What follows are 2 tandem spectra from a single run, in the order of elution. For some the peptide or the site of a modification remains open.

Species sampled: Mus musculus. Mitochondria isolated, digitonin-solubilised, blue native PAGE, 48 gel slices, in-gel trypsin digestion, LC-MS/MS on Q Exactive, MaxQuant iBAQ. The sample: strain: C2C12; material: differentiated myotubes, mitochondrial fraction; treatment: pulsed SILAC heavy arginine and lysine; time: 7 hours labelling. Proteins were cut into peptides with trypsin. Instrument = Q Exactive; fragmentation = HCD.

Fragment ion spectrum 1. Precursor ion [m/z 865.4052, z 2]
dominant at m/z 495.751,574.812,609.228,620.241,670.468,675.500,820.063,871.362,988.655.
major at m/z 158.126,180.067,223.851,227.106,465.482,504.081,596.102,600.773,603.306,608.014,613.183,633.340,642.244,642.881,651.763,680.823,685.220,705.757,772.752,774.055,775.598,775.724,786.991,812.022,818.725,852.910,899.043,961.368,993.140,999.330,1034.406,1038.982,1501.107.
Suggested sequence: no reliable match
Measured neutral mass: 1728.796 Da

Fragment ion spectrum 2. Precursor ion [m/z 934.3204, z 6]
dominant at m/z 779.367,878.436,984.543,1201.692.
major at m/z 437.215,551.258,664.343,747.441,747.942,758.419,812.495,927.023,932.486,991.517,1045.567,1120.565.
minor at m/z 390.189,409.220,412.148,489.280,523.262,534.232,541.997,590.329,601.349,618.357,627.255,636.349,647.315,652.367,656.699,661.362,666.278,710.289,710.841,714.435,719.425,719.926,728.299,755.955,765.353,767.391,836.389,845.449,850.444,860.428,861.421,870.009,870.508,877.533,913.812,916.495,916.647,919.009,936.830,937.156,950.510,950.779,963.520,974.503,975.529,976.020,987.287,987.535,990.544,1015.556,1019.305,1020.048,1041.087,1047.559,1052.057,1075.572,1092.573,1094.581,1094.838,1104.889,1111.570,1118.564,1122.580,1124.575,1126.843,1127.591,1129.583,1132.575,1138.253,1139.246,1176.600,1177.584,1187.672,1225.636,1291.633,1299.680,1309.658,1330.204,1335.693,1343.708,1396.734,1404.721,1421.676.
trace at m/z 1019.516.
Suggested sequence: unknown
Measured neutral mass: 5599.879 Da